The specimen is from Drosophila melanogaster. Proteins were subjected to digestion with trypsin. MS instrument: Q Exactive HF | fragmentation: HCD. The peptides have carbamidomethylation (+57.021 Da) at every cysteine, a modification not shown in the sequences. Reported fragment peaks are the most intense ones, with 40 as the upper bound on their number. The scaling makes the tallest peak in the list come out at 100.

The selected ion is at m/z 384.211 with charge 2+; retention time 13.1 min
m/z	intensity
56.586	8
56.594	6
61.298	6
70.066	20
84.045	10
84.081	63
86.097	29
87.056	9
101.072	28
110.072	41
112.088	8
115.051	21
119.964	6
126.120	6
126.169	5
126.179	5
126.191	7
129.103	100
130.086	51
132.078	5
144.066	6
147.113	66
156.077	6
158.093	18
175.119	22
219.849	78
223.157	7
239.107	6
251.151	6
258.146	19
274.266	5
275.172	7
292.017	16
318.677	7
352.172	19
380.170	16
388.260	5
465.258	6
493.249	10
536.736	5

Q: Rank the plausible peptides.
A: GGQHIQK (almost certain)

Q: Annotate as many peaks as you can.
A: y1-H2O at 129.103, y1 at 147.113, immonium K-NH3 at 84.081, y1-NH3 at 130.086, immonium H at 110.072, immonium L/I at 86.097, immonium Q at 101.072, b2 at 115.051, y2-NH3 at 258.146, a4 at 352.172, b4 at 380.170, b5 at 493.249, immonium Q-NH3 at 84.045, a2 at 87.056, y5-NH3++ at 318.677, y2 at 275.172, a5 at 465.258, y3 at 388.260

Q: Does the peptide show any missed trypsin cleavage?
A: Missed sites: 0.